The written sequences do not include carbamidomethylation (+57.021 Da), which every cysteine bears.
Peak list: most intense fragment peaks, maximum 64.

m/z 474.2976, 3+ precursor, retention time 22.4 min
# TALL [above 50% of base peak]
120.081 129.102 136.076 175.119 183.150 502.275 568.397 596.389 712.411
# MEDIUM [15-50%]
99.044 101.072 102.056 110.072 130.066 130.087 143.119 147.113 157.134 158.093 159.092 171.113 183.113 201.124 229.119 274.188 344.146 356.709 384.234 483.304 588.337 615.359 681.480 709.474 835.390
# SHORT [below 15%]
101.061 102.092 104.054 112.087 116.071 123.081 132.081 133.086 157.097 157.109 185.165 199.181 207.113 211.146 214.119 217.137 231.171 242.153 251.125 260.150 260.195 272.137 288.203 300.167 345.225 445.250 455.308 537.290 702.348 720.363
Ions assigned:
- y1, 175.12
- y4, 445.25
- y5, 502.28
- y6, 615.36
- y7, 712.41
- y7++, 356.71
- b3, 384.23
- b4, 483.30
- b4++, 242.15
- b5, 596.39
- b6, 709.47
- y1-H2O, 157.11
- y1-NH3, 158.09
- y2-NH3, 272.14
- a4, 455.31
- a5, 568.40
- a6, 681.48
- int. GGV, 214.12
- immonium R-NH3, 112.09
Best candidate: RNIVIIPIGGVNR
Match confidence: very high, 99%
Alternative assignments: nothing close
Mods: none
Molecular formula: C63H113N21O16
Calculated monoisotopic mass: 1419.8674 Da
Error: +2.5 ppm
Matched intensity: 42%
Bond coverage: 8 of 12
Source protein: Putative amino acid permease YdaO (ydaO, A0A0K2GGT7)
Location: 472-484
Neutral mass: 1419.871 Da
Order not fixed by the main ion series: R1-I3, G10-N12

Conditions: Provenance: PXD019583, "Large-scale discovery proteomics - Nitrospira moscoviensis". The sample was prepared from Nitrospira moscoviensis. Sample conditions: strain: M-1; genome: NZ_CP011801.1; material: cells; medium: NOB mineral salts medium with nitrite; setting: membrane bioreactor, steady state; extract: membrane protein fraction (DDM solubilised). Enzyme: trypsin. Spectra were acquired on Q Exactive.